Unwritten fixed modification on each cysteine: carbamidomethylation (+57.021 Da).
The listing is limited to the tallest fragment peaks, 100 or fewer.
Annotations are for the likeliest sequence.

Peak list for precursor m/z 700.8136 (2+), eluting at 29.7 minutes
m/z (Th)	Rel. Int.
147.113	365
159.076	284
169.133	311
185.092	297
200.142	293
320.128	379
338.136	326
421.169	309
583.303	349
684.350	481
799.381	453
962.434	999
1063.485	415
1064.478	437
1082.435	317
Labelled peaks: y4 (583.303); y5 (684.350); y6 (799.381); y7 (962.434); y8 (1063.485); b3 (338.136); b3-H2O (320.128); b4-H2O (421.169)
Assignment: SSYTYDTFFNR
How sure: secure, 99%
Mass error: +5.9 ppm; Intensity explained: 62%; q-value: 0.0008; Order not fixed by the main ion series: S1-Y3, F8-R11

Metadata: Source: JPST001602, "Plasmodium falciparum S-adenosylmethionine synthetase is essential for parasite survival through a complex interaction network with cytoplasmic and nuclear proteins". Experimental condition: organism: Plasmodium falciparum; strain: NF54; extract: streptavidin pull-down of biotinylated proteins; method: nanoLC-MS/MS Orbitrap Exploris 480 DDA positive mode. Cleaved with trypsin. Fragmentation was done with HCD.